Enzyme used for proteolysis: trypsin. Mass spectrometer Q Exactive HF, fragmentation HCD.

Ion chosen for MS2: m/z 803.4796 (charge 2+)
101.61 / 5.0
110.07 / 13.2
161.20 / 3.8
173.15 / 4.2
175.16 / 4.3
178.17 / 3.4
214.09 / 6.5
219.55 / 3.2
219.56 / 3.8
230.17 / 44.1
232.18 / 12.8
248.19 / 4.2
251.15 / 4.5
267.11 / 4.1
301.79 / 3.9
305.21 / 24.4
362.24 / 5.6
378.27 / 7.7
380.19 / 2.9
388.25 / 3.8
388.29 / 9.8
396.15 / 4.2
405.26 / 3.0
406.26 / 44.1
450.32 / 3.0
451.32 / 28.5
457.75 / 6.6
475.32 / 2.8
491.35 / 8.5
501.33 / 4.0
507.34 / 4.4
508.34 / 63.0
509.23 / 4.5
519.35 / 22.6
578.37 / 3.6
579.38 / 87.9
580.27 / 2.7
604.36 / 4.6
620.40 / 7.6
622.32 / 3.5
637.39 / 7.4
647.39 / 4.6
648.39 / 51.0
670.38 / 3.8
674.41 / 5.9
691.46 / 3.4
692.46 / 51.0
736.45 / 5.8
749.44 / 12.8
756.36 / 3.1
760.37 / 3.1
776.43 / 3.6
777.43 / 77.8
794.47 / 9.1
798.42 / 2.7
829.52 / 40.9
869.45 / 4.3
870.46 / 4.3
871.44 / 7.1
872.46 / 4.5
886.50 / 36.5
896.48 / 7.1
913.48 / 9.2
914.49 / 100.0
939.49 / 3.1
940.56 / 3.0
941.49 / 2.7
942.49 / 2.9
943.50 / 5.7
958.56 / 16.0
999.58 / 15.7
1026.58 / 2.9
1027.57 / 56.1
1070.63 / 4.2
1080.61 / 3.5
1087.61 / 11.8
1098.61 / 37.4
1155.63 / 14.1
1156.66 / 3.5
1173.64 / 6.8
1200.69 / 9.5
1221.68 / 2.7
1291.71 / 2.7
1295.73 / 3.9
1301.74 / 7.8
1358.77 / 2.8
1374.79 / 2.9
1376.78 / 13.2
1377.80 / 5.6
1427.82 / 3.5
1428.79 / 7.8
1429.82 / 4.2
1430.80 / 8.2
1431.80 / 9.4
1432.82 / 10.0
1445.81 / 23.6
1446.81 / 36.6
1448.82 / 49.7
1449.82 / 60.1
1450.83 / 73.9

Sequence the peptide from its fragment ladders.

In neutral form, the 2+ precursor at m/z 803.4796 has a mass of 1604.945 Da.

y ladder as read from the C-terminus, with water plus a proton (19.018) as the base:
y1 451.32: +432.30 = K(+304.21)
y2 508.34: +57.02 = G
y3 579.38: +71.04 = A
y4 692.46: +113.08 = L/I
y5 829.52: +137.06 = H
y6 958.56: +129.04 = E
y7 1087.61: +129.05 = E
y8 1200.69: +113.08 = L/I
Step from the last y ion to MH+: 405.26 = T with the terminal +304.21

Reading from the N-terminal end, the b series starts at a proton (1.007):
b1 406.26: +405.25 = T with the terminal +304.21
b2 519.35: +113.09 = L/I
b3 648.39: +129.04 = E
b4 777.43: +129.04 = E
b5 914.49: +137.06 = H
b6 1027.57: +113.08 = L/I
b7 1098.61: +71.04 = A
b8 1155.63: +57.02 = G
From the final b ion to the whole peptide (MH+ minus water): 432.31 = K(+304.21)

The spectrum is assigned to (+304.21)-TLEEHLAGK(+304.21), calculated mass 1604.938 Da. Telling L from I takes more than these masses.

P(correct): 99%
Fragment assignments: 914.49 b5, 579.38 y3, 777.43 b4, 508.34 y2, 1027.57 b6, 692.46 y4, 648.39 b3, 406.26 b1, 829.52 y5, 1098.61 b7, 886.50 a5, 451.32 y1, 305.21 intact tag, 519.35 b2, 958.56 y6, 999.58 a6, 1155.63 b8, 110.07 Imm-H, 749.44 a4, 1087.61 y7, 1200.69 y8, 794.47 precursor-H2O²⁺, 491.35 a2, 378.27 a1, 620.40 a3, 896.48 b5-H2O, 457.75 b5²⁺, 251.15 int HL, 509.23 int LEEH, 396.15 int EEH, 267.11 int EH, 501.33 b2-H2O, 380.19 int EHL